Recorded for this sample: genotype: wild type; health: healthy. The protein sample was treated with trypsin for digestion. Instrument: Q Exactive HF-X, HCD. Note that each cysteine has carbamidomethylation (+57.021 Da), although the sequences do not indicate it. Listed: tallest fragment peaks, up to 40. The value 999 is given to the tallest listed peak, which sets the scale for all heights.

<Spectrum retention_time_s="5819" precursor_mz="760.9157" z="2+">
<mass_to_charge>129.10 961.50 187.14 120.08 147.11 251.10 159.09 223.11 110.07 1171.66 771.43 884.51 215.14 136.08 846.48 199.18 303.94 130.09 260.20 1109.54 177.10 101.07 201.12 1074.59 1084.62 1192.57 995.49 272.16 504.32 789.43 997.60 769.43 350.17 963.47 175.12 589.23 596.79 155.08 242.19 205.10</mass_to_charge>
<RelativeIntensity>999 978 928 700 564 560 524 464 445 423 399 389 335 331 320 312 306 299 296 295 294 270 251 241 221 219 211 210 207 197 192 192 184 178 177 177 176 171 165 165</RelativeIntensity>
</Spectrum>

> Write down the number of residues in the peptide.
A total of 13 residues.

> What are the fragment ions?
| m/z | ion |
|---|---|
| 101.07 | Q immonium |
| 110.07 | H immonium |
| 120.08 | F immonium |
| 136.08 | Y immonium |
| 175.12 | y1+ |
| 223.11 | a2+ |
| 251.10 | b2+ |
| 350.17 | b3+ |
| 771.43 | y6+ |
| 884.51 | y7+ |
| 997.60 | y8+ |
| 1084.62 | y9+ |
| 1171.66 | y10+ |

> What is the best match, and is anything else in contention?
  SYVSSLLAQHLFR - near certain

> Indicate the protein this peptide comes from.
Torsin-2A (Tor2a, Q8R1J9), residues 100 to 112.

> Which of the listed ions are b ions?
b2 and b3.